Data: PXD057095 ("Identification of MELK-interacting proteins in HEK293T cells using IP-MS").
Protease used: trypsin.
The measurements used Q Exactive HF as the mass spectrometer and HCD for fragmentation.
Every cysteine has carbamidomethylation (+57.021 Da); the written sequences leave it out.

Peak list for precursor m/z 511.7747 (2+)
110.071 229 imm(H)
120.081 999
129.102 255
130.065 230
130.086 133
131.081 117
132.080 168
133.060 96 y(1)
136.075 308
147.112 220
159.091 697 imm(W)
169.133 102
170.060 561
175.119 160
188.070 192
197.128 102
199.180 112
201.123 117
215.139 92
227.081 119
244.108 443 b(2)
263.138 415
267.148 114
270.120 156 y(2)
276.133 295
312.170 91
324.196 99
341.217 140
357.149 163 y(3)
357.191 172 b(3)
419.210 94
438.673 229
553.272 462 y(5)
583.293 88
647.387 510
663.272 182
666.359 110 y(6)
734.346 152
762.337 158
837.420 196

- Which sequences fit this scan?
  WGLLPVSHN (confidence 99%)

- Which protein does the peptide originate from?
  Beta-adducin (ADD2, P35612), residues 241 to 249.

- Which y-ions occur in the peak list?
  y1, y2, y3, y5 and y6.

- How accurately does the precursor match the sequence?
  The calculated m/z comes out at 511.7745, for an error of +0.3 ppm.